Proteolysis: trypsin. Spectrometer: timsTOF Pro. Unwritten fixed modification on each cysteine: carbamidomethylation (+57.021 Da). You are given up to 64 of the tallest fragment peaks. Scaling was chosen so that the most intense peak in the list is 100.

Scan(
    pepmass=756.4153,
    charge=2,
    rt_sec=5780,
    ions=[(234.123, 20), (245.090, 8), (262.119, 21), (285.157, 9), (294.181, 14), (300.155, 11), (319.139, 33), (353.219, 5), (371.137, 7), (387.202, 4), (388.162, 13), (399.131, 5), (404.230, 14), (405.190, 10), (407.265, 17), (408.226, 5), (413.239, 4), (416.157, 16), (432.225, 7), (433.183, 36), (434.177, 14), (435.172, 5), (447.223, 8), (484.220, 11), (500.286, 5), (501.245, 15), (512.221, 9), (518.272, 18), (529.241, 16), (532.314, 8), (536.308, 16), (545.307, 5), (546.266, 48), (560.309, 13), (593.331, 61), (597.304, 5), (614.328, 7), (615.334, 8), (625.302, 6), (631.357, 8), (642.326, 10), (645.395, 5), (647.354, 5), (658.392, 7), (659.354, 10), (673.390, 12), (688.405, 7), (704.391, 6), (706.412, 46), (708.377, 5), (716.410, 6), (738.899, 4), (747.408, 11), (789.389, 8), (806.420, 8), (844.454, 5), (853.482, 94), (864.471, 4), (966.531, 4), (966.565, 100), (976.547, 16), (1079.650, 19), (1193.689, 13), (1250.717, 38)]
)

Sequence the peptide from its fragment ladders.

Neutral precursor mass: 1510.816 Da, from m/z 756.4153 at charge 2+.

Starting from water plus a proton (19.018), the y series reads from the C-terminus:
y2 294.181: +275.163 = possibly F + K (order not shown)
y3 407.265: +113.084 = L/I
y4 536.308: +129.043 = E
y5 593.331: +57.023 = G
y6 706.412: +113.081 = L/I
y7 853.482: +147.070 = F
y8 966.565: +113.083 = L/I
y9 1079.650: +113.085 = L/I
y10 1193.689: +114.039 = N
y11 1250.717: +57.028 = G
Final y -> MH+: 261.11 = possibly F + N (order not shown)

b ladder from the N-terminus, baseline proton = 1.007:
b2 262.119: +261.112 = possibly F + N (order not shown)
b3 319.139: +57.020 = G
b4 433.183: +114.044 = N
b5 546.266: +113.083 = L/I
b6 659.354: +113.088 = L/I
b7 806.420: +147.066 = F

Result: <261.112>GNLLFLGEL<275.163>, incomplete where a mass is shown. I and L are not distinguished.

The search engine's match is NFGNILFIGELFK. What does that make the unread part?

Gap 261.112 -> NF (261.111)
Gap 275.163 -> FK (275.163)
The whole peptide comes to 1510.818 Da, against 1510.816 measured.

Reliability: near certain
Marked peaks: 234.123 = a_2, 245.090 = b_2-NH3, 262.119 = b_2, 285.157 = internal-GNI, 294.181 = y_2, 300.155 = internal-IGE, 319.139 = b_3, 405.190 = a_4, 407.265 = y_3, 413.239 = internal-IGEL, 416.157 = b_4-NH3, 432.225 = internal-FGNI, 433.183 = b_4, 447.223 = internal-FIGE, 518.272 = a_5, 529.241 = b_5-NH3, 536.308 = y_4, 546.266 = b_5, 593.331 = y_5, 631.357 = a_6, 642.326 = b_6-NH3, 659.354 = b_6, 688.405 = y_6-H2O, 706.412 = y_6, 747.408 = precursor-H2O^2, 789.389 = b_7-NH3, 806.420 = b_7, 853.482 = y_7, 966.565 = y_8, 1079.650 = y_9, 1193.689 = y_10, 1250.717 = y_11